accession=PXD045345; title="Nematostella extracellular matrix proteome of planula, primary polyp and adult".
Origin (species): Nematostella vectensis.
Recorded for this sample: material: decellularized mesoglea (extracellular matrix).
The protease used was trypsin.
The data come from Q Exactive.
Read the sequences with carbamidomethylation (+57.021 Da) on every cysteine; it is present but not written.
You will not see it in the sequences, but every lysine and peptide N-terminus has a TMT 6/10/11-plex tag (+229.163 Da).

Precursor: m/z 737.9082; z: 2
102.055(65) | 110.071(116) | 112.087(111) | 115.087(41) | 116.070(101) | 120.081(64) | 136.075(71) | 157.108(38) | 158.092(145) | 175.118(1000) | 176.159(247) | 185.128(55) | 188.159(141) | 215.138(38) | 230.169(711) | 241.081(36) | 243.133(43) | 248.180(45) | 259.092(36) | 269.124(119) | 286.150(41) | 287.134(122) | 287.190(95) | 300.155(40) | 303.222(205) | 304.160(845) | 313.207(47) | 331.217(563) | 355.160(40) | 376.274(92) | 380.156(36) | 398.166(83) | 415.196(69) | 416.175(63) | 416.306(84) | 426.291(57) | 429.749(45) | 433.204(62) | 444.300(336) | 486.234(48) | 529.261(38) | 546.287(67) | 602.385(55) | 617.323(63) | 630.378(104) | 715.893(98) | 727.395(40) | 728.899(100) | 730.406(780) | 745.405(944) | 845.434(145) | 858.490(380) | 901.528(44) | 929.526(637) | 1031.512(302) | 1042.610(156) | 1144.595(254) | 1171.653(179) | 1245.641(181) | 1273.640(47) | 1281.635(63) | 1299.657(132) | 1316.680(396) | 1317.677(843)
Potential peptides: {"TIWDLAIEER": "99%"}
Calculated monoisotopic mass: 1473.8030 Da | Error: -0.8 ppm | Share of listed intensity explained: 74% | Backbone bonds with an ion: 9 of 9 | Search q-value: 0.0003 | Protein's organism: Nematostella vectensis | Residues whose order the peaks leave open: none
Fragment matches:
y1	175.118
b4	745.405
y2	304.160
y6	730.406
whole tag	230.169
b6	929.526
b1	331.217
b5	858.490
b2	444.300
y8	1031.512
y9	1144.595
a1	303.222
b8	1171.653
b7	1042.610
y1-17	158.092
y7	845.434
y2-17	287.134
immonium R-17	112.087
b3	630.378
precursor-18^2+	728.899
a2	416.306
y3-18	415.196
y4	546.287
immonium E	102.055
y3-17	416.175
y5	617.323
y3	433.204
b2-18	426.291
a3	602.385
int(LA)	185.128
int(WDLA)	486.234
a6	901.528
int(IE)	243.133
y2-18	286.150
int(DLA)	300.155
b4-18	727.395
int(IE-28)	215.138
y1-18	157.108
y4-17	529.261
int(EE)	259.092
int(EE-18)	241.081